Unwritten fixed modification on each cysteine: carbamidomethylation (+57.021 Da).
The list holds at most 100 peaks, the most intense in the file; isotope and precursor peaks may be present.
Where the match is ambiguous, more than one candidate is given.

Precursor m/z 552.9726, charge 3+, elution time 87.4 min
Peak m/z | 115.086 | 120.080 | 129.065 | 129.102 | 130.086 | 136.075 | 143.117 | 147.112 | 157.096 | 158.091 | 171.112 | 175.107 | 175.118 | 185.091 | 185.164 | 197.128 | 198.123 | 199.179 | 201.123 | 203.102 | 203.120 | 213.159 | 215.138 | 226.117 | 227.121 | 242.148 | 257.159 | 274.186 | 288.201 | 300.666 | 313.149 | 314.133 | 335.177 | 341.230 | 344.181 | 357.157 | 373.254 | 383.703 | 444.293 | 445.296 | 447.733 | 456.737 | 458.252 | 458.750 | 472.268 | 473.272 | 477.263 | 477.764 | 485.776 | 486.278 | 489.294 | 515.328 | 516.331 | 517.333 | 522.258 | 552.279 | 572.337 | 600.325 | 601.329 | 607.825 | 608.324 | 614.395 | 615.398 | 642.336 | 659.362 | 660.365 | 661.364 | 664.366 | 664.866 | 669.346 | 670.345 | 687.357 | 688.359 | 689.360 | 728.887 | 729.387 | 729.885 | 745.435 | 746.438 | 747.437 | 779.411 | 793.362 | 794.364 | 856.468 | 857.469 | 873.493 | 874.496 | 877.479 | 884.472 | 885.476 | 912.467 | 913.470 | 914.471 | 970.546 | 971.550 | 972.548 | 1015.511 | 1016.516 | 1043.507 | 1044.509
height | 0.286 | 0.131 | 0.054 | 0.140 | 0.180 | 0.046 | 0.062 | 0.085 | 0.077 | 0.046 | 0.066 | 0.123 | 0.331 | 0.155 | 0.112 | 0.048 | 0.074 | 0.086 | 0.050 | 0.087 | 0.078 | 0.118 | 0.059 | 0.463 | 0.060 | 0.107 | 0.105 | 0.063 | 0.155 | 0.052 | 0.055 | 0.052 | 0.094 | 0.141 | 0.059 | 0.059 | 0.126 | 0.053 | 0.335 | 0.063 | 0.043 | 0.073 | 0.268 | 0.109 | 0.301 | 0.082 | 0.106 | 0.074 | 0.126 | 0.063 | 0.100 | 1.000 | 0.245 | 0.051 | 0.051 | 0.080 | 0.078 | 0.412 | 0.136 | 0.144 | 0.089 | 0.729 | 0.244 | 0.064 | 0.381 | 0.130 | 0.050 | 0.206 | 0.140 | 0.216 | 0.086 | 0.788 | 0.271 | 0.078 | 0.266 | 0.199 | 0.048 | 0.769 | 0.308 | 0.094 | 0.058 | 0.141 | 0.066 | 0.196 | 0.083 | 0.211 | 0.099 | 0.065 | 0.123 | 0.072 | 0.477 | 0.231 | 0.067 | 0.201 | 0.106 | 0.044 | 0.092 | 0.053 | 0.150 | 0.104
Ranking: {"RALMQSPQMVAAVVR": "secure"}
Chemical formula: C70H125N23O19S2
Calculated monoisotopic mass: 1655.8964 Da
Error: -0.2 ppm
Explained intensity: 75%
Bonds covered: 12 of 14
Precursor neutral mass: 1655.896 Da
Order taken from the database: R1-L3
Fragment annotation: 515.328 y(5), 687.357 b(6), 745.435 y(7), 614.395 y(6), 912.467 b(8), 226.117 internal PQ, 600.325 b(5), 659.362 a(6), 444.293 y(4), 175.118 y(1), 746.438 y(7) 13C, 472.268 b(4), 688.359 b(6) 13C, 516.331 y(5) 13C, 615.398 y(6) 13C, 913.470 b(8) 13C, 669.346 b(6)-H2O, 873.493 y(8), 970.546 y(9), 856.468 y(8)-NH3, 185.091 internal SP, 1043.507 b(9), 341.230 b(3), 601.329 b(5) 13C, 660.365 a(6) 13C, 373.254 y(3), 485.776 y(9)++, 884.472 a(8), 242.148 internal VAA, 971.550 y(9) 13C, 477.263 y(9)-NH3++, 257.159 y(2)-NH3, 1044.509 b(9) 13C, 874.496 y(8) 13C, 747.437 y(7) 13C2, 335.177 b(6)-H2O++, 1015.511 a(9), 670.345 b(6)-H2O 13C, 857.469 y(8)-NH3 13C, 473.272 b(4) 13C, 689.360 b(6) 13C2, 157.096 internal SP-CO, 477.764 y(9)-NH3++ 13C, 198.123 internal PQ-CO, 456.737 b(8)++, 885.476 a(8) 13C, 914.471 b(8) 13C2, 171.112 internal VA, 274.186 y(2), 445.296 y(4) 13C, 486.278 y(9)++ 13C, 143.117 internal VA-CO, 227.121 internal PQ 13C, 357.157 internal PQM, 344.181 b(6)++, 313.149 internal QSP, 383.703 b(7)-H2O++, 1016.516 a(9) 13C, 300.666 b(5)++, 522.258 b(9)++, 517.333 y(5) 13C2, 661.364 a(6) 13C2, 158.091 y(1)-NH3, 972.548 y(9) 13C2, 447.733 b(8)-H2O++

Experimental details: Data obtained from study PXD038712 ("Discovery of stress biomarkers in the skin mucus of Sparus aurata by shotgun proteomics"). The sample is from Sparus aurata. Proteins were subjected to digestion with trypsin. Measured on Q Exactive.